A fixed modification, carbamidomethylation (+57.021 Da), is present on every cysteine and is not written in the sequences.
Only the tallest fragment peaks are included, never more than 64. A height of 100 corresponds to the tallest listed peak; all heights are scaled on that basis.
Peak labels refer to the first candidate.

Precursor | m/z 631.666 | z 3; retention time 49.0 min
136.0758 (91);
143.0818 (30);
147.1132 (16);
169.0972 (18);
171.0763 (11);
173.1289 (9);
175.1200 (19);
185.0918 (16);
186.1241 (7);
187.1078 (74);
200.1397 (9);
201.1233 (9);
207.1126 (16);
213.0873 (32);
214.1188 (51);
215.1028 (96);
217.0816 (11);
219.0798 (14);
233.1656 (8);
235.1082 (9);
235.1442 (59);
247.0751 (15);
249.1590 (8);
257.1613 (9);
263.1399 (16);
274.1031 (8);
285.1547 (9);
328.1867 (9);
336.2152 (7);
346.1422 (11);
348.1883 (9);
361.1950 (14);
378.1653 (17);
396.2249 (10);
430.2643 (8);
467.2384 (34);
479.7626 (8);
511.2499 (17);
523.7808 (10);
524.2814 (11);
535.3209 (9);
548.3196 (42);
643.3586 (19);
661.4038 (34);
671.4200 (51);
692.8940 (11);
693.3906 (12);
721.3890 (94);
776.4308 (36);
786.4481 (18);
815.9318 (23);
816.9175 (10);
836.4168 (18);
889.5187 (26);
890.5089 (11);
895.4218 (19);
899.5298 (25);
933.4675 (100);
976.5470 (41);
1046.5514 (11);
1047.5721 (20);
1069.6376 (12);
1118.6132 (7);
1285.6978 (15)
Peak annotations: imm Y = 136.08 | a2 = 235.14 | y6 = 671.42 | y8 = 899.53 | y15++ = 815.93 | y12++ = 643.36 | y1 = 175.12 | y7 = 786.45 | b3 = 378.17 | b2 = 263.14 | y12 = 1285.70 | y10 = 1069.64 | y13++ M+1 = 693.39 | y13++ = 692.89 | internal-VDM = 346.14 | y10++ = 535.32 | internal-SEG = 274.10 | y6++ = 336.22
First choice: YVDMVSEGILDPAKVTR (confident)
Theoretical neutral mass: 1891.9713 Da | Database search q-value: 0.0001 | Order not shown by the fragments: Y1-V2, S6-E7, G8-I9, P12-T16

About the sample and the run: Protease for the digest: trypsin.